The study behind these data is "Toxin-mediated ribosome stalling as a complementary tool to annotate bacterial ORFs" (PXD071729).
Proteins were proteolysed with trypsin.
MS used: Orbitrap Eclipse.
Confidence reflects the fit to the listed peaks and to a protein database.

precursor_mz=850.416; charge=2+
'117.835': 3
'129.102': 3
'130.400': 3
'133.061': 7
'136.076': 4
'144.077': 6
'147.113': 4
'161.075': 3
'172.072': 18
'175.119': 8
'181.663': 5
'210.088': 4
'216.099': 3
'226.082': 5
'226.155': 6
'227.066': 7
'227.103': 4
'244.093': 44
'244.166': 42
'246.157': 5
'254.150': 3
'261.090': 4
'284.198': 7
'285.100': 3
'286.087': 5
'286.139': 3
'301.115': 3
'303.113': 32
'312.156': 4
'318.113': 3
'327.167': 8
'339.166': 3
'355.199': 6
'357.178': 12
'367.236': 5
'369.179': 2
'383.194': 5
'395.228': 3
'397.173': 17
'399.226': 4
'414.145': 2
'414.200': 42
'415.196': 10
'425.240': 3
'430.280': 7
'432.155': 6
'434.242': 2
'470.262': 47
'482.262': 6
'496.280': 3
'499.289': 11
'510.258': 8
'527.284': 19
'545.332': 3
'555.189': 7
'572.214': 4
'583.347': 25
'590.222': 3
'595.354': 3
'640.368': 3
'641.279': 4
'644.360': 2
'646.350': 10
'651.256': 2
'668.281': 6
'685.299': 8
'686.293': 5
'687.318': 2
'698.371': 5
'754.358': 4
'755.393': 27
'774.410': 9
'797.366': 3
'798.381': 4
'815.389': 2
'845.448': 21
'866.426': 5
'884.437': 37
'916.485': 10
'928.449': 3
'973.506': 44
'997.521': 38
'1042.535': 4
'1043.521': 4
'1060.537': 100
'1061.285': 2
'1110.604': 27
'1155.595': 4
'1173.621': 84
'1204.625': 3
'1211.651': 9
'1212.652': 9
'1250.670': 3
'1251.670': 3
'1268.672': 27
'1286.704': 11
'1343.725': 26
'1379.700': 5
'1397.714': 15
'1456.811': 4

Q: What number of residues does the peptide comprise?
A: 16 residues long.

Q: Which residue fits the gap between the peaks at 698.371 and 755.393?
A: Taking the difference yields 57.022, in agreement with glycine (G), residue mass 57.021.

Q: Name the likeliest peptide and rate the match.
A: NGMEGTLIEGDLPEPK, probability 0.99

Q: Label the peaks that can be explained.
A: y1-H2O 129.102, a2 144.077, y1 147.113, b2 172.072, y2-H2O 226.155, y2 244.166, b3-H2O 285.100, b3-NH3 286.087, internal GDL 286.139, b3 303.113, internal GME 318.113, y3-H2O 355.199, internal GDLP 383.194, b4-H2O 414.145, b4 432.155, y4 470.262, b6-H2O 572.214, y5 583.347, b6 590.222, b7-H2O 685.299, y6 698.371, y7 755.393, b8-H2O 798.381, y8-H2O 866.426, y8 884.437, y9 997.521, y10 1110.604, y11 1211.651, y11 13C 1212.652, y12-H2O 1250.670, y12-H2O 13C 1251.670, y12 1268.672, y13-H2O 1379.700, y13 1397.714
Apparently also in the isolation window: DQLGIISGAAQSEALAR, charge 2, m/z 850.45; its peaks: y1 175.119, b2 244.093, y2 246.157, b3 357.178, b4 414.200, y4 430.280, b5 527.284, b6 640.368, y6 646.350, y7 774.410, y8 845.448, y9 916.485, y10 973.506, y11 1060.537, y12 1173.621, y13 1286.704, y14 1343.725, y15 1456.811